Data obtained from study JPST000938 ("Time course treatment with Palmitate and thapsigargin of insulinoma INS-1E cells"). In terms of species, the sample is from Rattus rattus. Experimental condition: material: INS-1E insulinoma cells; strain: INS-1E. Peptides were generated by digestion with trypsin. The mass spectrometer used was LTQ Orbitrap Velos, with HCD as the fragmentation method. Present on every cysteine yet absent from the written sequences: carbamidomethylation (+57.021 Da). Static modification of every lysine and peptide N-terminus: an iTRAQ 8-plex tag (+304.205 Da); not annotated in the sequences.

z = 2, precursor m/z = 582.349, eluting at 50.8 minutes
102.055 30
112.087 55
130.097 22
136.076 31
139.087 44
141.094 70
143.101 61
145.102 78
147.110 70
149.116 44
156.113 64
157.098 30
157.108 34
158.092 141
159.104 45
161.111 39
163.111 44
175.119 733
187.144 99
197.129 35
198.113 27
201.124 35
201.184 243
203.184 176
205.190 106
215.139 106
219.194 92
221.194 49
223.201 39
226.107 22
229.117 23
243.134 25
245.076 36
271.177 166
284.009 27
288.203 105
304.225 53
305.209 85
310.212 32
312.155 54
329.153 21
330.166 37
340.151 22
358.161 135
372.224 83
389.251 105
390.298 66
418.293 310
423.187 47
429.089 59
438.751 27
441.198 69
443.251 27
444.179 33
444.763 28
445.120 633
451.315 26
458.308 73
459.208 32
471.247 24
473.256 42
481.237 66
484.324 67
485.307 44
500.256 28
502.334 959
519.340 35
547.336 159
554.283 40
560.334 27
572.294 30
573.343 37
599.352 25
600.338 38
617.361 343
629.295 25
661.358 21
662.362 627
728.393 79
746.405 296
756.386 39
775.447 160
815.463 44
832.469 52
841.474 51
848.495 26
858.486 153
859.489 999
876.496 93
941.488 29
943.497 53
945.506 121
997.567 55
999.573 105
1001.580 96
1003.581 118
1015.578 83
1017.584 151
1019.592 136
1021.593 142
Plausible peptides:
  LEDLTLR	0.99
PTMs: only the fixed ones
Elemental formula: C44[13C]7H90N13[15N]O16
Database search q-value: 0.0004
From protein: Hypoxia up-regulated protein 1 (Hyou1, Q63617)
Observed mass: 1162.683 Da
Order not shown by the fragments: none
Assigned peaks:
175.119	y1
288.203	y2
389.251	y3
502.334	y4
617.361	y5
746.405	y6
418.293	b1
547.336	b2
662.362	b3
775.447	b4
876.496	b5
157.108	y1-H2O
158.092	y1-NH3
271.177	y2-NH3
372.224	y3-NH3
484.324	y4-H2O
485.307	y4-NH3
599.352	y5-H2O
600.338	y5-NH3
728.393	y6-H2O
858.486	b5-H2O
390.298	a1
519.340	a2
848.495	a5
573.343	precursor-H2O++
187.144	internal LT-CO
197.129	internal LT-H2O
201.124	internal DL-CO
215.139	internal LT
229.117	internal DL
245.076	internal ED
312.155	internal DLT-H2O
330.166	internal DLT
340.151	internal EDL-H2O
358.161	internal EDL
443.251	internal DLTL
459.208	internal EDLT
102.055	imm E
112.087	imm R-NH3
305.209	intact tag